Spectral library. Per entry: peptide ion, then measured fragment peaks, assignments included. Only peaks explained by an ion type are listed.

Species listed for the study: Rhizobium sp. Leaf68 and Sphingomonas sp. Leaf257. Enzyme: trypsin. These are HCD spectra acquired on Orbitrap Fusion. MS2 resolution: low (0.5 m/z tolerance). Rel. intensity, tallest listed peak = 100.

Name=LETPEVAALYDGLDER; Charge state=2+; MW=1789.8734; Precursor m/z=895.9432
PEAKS
- 136.11=14% "Y immonium"
- 175.09=19% "y1+"
- 215.14=24% "a2+"
- 243.10=65% "b2+"
- 304.10=54% "y2+"
- 326.15=55% "b3-H2O+"
- 344.20=31% "b3+"
- 419.16=15% "y3+"
- 570.35=17% "b5+"
- 589.33=52% "y5+"
- 590.30=13% "y5+ 13C"
- 704.36=41% "y6+"
- 722.48=12% "b7-H2O+"
- 724.55=58% "y13++"
- 867.43=100% "y7+"
- 868.51=22% "y7+ 13C"
- 980.51=58% "y8+"
- 981.50=18% "y8+ 13C"
- 1051.51=59% "y9+"
- 1052.57=24% "y9+ 13C"
- 1122.62=40% "y10+"
Reliability: 99%